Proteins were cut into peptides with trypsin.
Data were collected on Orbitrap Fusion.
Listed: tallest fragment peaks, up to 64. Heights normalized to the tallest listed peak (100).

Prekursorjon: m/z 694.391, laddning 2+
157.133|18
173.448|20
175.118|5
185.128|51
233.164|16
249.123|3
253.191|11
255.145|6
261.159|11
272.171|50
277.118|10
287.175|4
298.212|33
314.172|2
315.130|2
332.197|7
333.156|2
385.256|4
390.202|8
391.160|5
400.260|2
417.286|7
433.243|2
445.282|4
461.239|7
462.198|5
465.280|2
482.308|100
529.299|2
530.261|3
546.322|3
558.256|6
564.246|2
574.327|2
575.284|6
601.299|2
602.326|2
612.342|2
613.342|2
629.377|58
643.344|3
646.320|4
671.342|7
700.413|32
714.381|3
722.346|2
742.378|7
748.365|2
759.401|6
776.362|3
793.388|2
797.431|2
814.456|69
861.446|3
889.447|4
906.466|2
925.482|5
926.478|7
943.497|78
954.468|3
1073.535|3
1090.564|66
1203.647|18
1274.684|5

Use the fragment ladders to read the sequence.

Given a precursor m/z of 694.391 and a charge of 2+, the neutral mass equals 1386.767 Da.

y ladder, starting at 19.018 for water plus a proton, read from the C-terminus:
y1 175.118: +156.100 = R
y2 272.171: +97.053 = P
y3 385.256: +113.085 = L/I
y4 482.308: +97.052 = P
y5 629.377: +147.069 = F
y6 700.413: +71.036 = A
y7 814.456: +114.043 = N
y8 943.497: +129.041 = E
y9 1090.564: +147.067 = F
y10 1203.647: +113.083 = L/I
y11 1274.684: +71.037 = A
Beyond the last y ion, up to the whole peptide (MH+): 113.09 = L/I

b series, read from the N-terminus, starting from a proton (1.007):
b2 185.128: +184.121 = a gap that may be A + L/I (this step gives no order)
b3 298.212: +113.084 = L/I
b4 445.282: +147.070 = F
b5 574.327: +129.045 = E
b7 759.401: +185.074 = a gap that may be A + N, or G + Q (this step gives no order)
b8 906.466: +147.065 = F

The matched peptide is LALFENAFPIPR, calculated mass 1386.766 Da. Telling L from I takes more than these masses.

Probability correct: 99%
Fragment assignments:
m/z 157.133: a2
m/z 175.118: y1
m/z 185.128: b2
m/z 233.164: int. LF-CO
m/z 249.123: int. FE-CO
m/z 255.145: y2-NH3
m/z 261.159: int. LF
m/z 272.171: y2
m/z 277.118: int. FE
m/z 298.212: b3
m/z 315.130: int. ENA
m/z 332.197: int. ALF
m/z 333.156: int. NAF
m/z 385.256: y3
m/z 390.202: int. LFE
m/z 391.160: int. FEN
m/z 417.286: a4
m/z 445.282: b4
m/z 461.239: int. ALFE
m/z 462.198: int. FENA
m/z 465.280: y4-NH3
m/z 482.308: y4
m/z 574.327: b5
m/z 602.326: y10++
m/z 612.342: y5-NH3
m/z 629.377: y5
m/z 671.342: b6-NH3
m/z 700.413: y6
m/z 742.378: b7-NH3
m/z 759.401: b7
m/z 797.431: y7-NH3
m/z 814.456: y7
m/z 889.447: b8-NH3
m/z 906.466: b8
m/z 925.482: y8-H2O
m/z 926.478: y8-NH3
m/z 943.497: y8
m/z 1073.535: y9-NH3
m/z 1090.564: y9
m/z 1203.647: y10
m/z 1274.684: y11